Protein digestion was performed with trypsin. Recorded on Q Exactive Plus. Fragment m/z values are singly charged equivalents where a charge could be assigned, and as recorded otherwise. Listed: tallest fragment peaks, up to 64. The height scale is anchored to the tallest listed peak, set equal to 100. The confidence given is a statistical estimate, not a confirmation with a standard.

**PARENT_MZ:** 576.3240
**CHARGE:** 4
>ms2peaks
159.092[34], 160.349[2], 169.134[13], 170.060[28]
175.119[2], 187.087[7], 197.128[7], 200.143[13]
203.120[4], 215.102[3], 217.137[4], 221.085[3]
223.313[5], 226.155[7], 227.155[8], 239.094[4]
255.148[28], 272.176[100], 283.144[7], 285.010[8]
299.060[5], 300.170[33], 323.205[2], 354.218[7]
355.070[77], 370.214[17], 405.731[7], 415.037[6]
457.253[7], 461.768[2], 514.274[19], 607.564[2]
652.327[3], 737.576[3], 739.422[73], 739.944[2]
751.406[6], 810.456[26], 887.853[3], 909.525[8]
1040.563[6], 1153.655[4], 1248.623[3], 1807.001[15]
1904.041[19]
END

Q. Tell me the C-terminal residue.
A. Residue: arginine (R).

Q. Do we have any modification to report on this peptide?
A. No, there is none to report.

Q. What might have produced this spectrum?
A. WIVPPKDVDVIMVAPKGPGQR (99%)

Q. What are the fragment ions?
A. imm W (159.09) | int(VP-CO) (169.13) | y1 (175.12) | int(VP) (197.13) | int(DV) (215.10) | int(PK) (226.16) | a2 (272.18) | b2 (300.17) | y7^2+ (370.21) | y8^2+ (405.73) | y4 (457.25) | y5 (514.27) | int(PPKDVD) (652.33) | y7 (739.42) | y8 (810.46) | y9 (909.53) | y10 (1040.56) | y11 (1153.66) | y17 (1807.00) | y18 (1904.04)

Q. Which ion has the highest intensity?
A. The peak at m/z 272.176 is assigned to a2, which represents the first 2 residues (WI), charge 1+, minus CO.

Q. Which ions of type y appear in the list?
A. y1, y4, y5, y7, y8, y9, y10, y11, y17 and y18.